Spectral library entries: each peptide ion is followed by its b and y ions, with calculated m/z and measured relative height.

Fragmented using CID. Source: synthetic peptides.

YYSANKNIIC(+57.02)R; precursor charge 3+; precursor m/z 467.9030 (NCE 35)
```text
327.134 (150) (b2),
335.150 (40) (y2),
414.166 (10) (b3),
421.196 (10) (b7 2+),
448.234 (140) (y3),
459.253 (20) (y7 2+),
477.738 (30) (b8 2+),
494.771 (40) (y8 2+),
538.287 (999) (y9 2+),
561.318 (10) (y4),
619.819 (100) (y10 2+),
675.361 (10) (y5),
727.341 (10) (b6),
841.384 (20) (b7)
```

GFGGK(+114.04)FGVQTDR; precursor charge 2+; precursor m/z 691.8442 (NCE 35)
```text
262.119 (10) (b3),
290.146 (30) (y2),
319.140 (10) (b4),
338.175 (70) (y6 2+),
391.194 (80) (y3),
411.709 (10) (y7 2+),
432.722 (10) (b8 2+),
519.252 (170) (y4),
532.778 (80) (y8 2+),
547.275 (10) (b10 2+),
561.278 (220) (b5),
589.799 (250) (y10 2+),
604.788 (30) (b11 2+),
618.321 (70) (y5),
663.333 (999) (y11 2+),
675.342 (370) (y6),
708.346 (110) (b6),
765.368 (40) (b7),
822.410 (310) (y7),
864.436 (110) (b8),
992.495 (60) (b9),
1064.548 (20) (y8),
1093.542 (20) (b10),
1178.591 (20) (y10),
1208.569 (50) (b11)
```

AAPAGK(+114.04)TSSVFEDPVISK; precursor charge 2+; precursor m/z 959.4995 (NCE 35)
```text
347.229 (30) (y3),
543.350 (260) (y5),
610.331 (40) (b6),
658.377 (50) (y6),
711.378 (30) (b7),
775.907 (20) (y13 2+),
786.389 (10) (b15 2+),
787.420 (40) (y7),
798.410 (30) (b8),
804.417 (40) (y14 2+),
842.931 (70) (b16 2+),
885.442 (20) (b9),
886.447 (10) (b17 2+),
888.462 (999) (y16 2+),
923.981 (20) (y17 2+),
934.488 (150) (y8),
984.511 (60) (b10),
1033.556 (40) (y9),
1120.589 (60) (y10),
1131.579 (30) (b11),
1207.620 (80) (y11),
1260.622 (40) (b12),
1308.668 (130) (y12),
1375.649 (140) (b13),
1550.806 (10) (y13),
1571.770 (20) (b15),
1607.828 (20) (y14),
1684.854 (30) (b16)
```